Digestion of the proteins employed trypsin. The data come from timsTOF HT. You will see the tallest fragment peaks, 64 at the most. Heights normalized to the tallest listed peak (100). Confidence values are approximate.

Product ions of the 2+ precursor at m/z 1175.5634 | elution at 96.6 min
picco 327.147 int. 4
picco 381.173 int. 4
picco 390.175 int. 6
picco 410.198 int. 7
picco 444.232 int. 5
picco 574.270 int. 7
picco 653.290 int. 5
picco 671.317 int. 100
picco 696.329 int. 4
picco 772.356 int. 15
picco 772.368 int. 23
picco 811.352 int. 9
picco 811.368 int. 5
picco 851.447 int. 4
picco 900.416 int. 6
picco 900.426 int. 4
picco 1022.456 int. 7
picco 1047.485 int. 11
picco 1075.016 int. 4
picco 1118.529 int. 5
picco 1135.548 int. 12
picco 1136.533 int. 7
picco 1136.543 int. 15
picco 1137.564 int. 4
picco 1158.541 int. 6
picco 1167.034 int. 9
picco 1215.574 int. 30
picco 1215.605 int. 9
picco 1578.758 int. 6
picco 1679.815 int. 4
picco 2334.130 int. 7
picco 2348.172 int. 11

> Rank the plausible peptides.
1) TYGFLNDPNLPAFQTPPSQGW (0.99)

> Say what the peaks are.
390.175 = y3 | 574.270 = y5 | 671.317 = y6 | 696.329 = b6 | 772.368 = y7 | 811.368 = b7 | 900.416 = y8 | 1022.456 = b9 | 1047.485 = y9 | 1118.529 = y10 | 1135.548 = b10 | 1136.543 = b10 isotope | 1167.034 = precursor-NH3 2+ | 1215.574 = y11 | 1578.758 = b14 | 1679.815 = b15

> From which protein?
Capsid and scaffold protein (A0A6M4B771, Pseudomonas phage), residues 207 to 227.

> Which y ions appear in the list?
y3, y5, y6, y7, y8, y9, y10 and y11.